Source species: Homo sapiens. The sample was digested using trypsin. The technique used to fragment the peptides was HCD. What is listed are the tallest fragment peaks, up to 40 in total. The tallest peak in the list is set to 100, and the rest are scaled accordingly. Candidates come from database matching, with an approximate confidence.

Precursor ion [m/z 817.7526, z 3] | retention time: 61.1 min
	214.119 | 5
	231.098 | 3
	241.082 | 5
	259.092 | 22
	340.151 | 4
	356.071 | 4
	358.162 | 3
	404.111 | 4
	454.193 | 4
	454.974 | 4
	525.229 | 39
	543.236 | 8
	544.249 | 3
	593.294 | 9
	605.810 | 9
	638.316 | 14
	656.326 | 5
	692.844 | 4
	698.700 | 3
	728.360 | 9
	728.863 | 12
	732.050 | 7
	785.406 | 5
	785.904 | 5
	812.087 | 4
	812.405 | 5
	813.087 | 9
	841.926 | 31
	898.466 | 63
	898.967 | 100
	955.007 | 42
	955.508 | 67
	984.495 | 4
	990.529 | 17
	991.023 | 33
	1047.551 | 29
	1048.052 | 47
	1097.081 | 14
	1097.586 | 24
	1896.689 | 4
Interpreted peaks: 692.844 -> y12^2 | 728.360 -> y13^2 | 841.926 -> y15^2 | 898.466 -> y16^2 | 955.007 -> y17^2 | 990.529 -> y18^2 | 1047.551 -> y19^2 | 698.700 -> y19^3 | 1097.081 -> y20^2 | 259.092 -> b2 | 358.162 -> b3 | 543.236 -> b5 | 656.326 -> b6 | 241.082 -> b2-H2O | 340.151 -> b3-H2O | 454.193 -> b4-H2O | 525.229 -> b5-H2O | 638.316 -> b6-H2O | 231.098 -> a2 | 214.119 -> internal-VN | 728.863 -> y13^2 isotope | 898.967 -> y16^2 isotope | 955.508 -> y17^2 isotope | 991.023 -> y18^2 isotope | 1048.052 -> y19^2 isotope | 1097.586 -> y20^2 isotope
Rank 1: EEVNAIINLADVNADGKFDYIK (0.90)
Mods: none
Precursor error: +1.2 ppm
Intensity explained: 89%
Cleavages seen: 8 of 21
Protein match: EF-hand calcium-binding domain-containing protein 7 (EFCAB7, A8K855)
Position in protein: 141-162
Protein's organism: Homo sapiens